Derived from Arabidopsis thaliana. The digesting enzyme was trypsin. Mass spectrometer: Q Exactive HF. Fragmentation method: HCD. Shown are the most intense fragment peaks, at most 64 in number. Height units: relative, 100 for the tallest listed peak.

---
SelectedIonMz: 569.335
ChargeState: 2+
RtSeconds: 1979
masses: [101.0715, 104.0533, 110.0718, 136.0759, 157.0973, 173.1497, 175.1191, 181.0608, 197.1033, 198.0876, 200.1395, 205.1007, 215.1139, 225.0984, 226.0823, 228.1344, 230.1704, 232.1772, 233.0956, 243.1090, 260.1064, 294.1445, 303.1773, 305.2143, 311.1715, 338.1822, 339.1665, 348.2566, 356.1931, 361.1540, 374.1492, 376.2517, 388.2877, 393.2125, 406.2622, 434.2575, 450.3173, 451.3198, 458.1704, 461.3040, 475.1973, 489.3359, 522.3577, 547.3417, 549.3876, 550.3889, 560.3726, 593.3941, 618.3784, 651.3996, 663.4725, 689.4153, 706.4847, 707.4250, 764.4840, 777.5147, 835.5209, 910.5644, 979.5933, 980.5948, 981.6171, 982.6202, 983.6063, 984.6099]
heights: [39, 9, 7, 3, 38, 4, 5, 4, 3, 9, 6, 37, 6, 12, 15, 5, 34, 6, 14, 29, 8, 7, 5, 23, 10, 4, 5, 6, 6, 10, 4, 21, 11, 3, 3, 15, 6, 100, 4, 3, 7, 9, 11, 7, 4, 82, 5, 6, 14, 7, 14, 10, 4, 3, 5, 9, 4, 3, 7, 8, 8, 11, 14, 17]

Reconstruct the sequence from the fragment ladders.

The precursor's neutral mass is 1136.655 Da, given m/z 569.335 and charge 2+.

y ions, from the C-terminus, starting at water plus a proton (19.018):
y1 451.3198: +432.3020 = K(+304.21)
y2 550.3889: +99.0691 = V
y3 663.4725: +113.0836 = L/I
y4 777.5147: +114.0422 = N
Spacing between the final y ion and MH+: 360.15 = a gap that this step does not resolve

b ladder, read from the N-terminal end, beginning with a proton (1.007):
b2 233.0956: +232.0883 = possibly M + T
b3 361.1540: +128.0584 = Q
b4 475.1973: +114.0433 = N
Between the last b ion and the whole peptide (MH+ - H2O): 644.45 = a gap that this step does not resolve

Putting the steps together: [232.0883 Da]QNLVK(tmtpro). This is not a full sequence. L stands for leucine or isoleucine, which have the same mass.

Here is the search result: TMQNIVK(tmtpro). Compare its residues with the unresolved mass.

Gap 232.0883 -> TM (232.088)
Whole peptide: calculated 1136.655 Da, measured 1136.655.

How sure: strong, 95%
Annotated peaks:
y(1)	451.3198
y(2)	550.3889
Imm-Q	101.0715
a(2)	205.1007
intact tag	305.2143
y(3)	663.4725
b(2)	233.0956
b(3)	361.1540
y(4)	777.5147
Imm-M	104.0533
b(4)	475.1973
internal QNI	356.1931
internal MQN	374.1492
b(4)-NH3	458.1704